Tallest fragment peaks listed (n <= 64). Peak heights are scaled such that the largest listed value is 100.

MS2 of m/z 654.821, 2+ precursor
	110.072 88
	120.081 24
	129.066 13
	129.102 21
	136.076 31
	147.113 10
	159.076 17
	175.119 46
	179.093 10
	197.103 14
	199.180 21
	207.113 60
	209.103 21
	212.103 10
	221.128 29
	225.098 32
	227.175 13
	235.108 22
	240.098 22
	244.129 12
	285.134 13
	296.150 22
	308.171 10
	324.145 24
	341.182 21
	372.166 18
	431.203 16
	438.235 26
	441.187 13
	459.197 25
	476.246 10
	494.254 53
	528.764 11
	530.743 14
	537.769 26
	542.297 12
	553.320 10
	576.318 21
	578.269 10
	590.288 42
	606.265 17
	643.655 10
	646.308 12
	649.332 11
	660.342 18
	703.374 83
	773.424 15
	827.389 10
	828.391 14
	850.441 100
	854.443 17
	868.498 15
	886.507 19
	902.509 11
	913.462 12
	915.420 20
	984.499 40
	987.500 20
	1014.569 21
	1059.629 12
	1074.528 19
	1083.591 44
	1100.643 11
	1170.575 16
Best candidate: SFSHFLNATER 99%
Modifications: none
Molecular formula: C58H85N17O18
Monoisotopic mass: 1307.6258 Da
Species: Phaffia rhodozyma
Neutral mass: 1307.627 Da
Residues whose order the peaks leave open: S1-F2, A8-E10
Matched peaks:
	110.072 88 immonium H
	120.081 24 immonium F
	129.066 13 ?
	129.102 21 ?
	136.076 31 ?
	147.113 10 ?
	159.076 17 ?
	175.119 46 y1
	179.093 10 ?
	197.103 14 internal SH-CO
	199.180 21 ?
	207.113 60 a2
	209.103 21 ?
	212.103 10 ?
	221.128 29 ?
	225.098 32 internal SH
	227.175 13 ?
	235.108 22 b2
	240.098 22 ?
	244.129 12 ?
	285.134 13 internal HF
	296.150 22 ?
	308.171 10 ?
	324.145 24 ?
	341.182 21 ?
	372.166 18 internal FSH
	431.203 16 a4
	438.235 26 ?
	441.187 13 b4-H2O
	459.197 25 b4
	476.246 10 y4
	494.254 53 y8 2+
	528.764 11 y9-H2O 2+
	530.743 14 ?
	537.769 26 y9 2+
	542.297 12 ?
	553.320 10 ?
	576.318 21 ?
	578.269 10 a5
	590.288 42 y5
	606.265 17 b5
	643.655 10 ?
	646.308 12 precursor-NH3 2+
	649.332 11 ?
	660.342 18 ?
	703.374 83 y6
	773.424 15 ?
	827.389 10 ?
	828.391 14 ?
	850.441 100 y7
	854.443 17 ?
	868.498 15 ?
	886.507 19 ?
	902.509 11 ?
	913.462 12 ?
	915.420 20 ?
	984.499 40 ?
	987.500 20 y8
	1014.569 21 ?
	1059.629 12 ?
	1074.528 19 y9
	1083.591 44 ?
	1100.643 11 ?
	1170.575 16 ?

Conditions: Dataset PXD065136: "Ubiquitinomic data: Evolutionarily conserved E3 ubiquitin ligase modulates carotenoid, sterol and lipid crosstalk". The sample is from Phaffia rhodozyma. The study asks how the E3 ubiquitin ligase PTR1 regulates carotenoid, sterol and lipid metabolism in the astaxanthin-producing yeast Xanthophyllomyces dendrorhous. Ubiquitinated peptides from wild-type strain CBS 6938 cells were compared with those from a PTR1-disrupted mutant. Recorded for this sample: strain: CBS 6938; material: cells; time: 12 h culture; extract: K-ε-GG ubiquitin remnant peptide enrichment. For digestion, trypsin was used. Tandem mass spectra were obtained on Q Exactive HF-X by means of HCD fragmentation.